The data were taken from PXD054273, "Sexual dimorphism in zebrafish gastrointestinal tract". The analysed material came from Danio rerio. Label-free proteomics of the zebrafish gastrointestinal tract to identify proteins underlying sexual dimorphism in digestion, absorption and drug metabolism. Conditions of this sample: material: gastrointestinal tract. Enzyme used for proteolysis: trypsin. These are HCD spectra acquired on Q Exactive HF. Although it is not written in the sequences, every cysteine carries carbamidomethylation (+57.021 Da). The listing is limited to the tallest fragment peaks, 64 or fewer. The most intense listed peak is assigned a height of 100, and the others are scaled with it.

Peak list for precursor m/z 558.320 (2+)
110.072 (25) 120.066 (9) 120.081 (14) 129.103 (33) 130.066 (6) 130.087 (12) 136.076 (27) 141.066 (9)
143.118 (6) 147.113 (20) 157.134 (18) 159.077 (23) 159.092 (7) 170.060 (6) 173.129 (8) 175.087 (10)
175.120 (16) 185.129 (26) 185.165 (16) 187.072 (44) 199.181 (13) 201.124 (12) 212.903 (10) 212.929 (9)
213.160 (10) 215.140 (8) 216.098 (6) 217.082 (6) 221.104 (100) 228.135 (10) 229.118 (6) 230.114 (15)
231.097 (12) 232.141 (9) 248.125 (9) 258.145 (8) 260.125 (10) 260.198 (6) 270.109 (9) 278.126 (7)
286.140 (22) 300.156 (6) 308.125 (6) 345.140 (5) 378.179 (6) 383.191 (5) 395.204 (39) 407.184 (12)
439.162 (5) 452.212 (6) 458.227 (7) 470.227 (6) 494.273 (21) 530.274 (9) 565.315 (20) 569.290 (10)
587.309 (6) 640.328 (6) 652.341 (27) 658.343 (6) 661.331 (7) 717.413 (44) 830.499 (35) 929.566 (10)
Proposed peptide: GEVLSQELLK
Chance of being right: 99%
PTMs: none; Chemical formula: C49H86N12O17; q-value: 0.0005; Taxon: Danio rerio; Measured neutral mass: 1114.625 Da; Order not fixed by the main ion series: G1-E2, S5-L8
Fragment ions:
y1 147.113
y2 260.198
y6 717.413
y7 830.499
y8 929.566
b2 187.072
b3 286.140
y1-H2O 129.103
y1-NH3 130.087
a2 159.077
a3 258.145
int. SQE 345.140
int. LSQE 458.227